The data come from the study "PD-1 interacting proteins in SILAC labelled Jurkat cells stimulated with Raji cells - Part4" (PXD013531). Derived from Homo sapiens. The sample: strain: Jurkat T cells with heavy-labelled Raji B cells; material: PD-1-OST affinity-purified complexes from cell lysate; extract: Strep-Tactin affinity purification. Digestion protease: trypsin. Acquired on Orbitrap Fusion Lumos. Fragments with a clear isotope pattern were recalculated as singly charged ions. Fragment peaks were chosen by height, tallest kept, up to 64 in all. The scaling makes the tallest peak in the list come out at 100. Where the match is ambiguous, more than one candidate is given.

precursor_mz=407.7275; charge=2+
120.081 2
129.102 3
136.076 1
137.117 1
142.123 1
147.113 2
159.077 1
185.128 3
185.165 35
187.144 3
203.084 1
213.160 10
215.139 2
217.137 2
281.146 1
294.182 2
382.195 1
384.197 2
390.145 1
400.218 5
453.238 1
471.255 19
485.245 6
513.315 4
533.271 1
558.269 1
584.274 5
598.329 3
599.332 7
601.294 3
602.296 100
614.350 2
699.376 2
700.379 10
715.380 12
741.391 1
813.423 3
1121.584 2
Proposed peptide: VIMATNR(+10)
Probability correct: 50%
Alternative assignments: VLMATNR(+10) - 50%
These differ only by I and L, which have the same mass.
Marked peaks for the first candidate: 602.296 = y5, 185.165 = a2, 471.255 = y4, 715.380 = y6, 213.160 = b2, 400.218 = y3, 185.128 = y1, 203.084 = int MA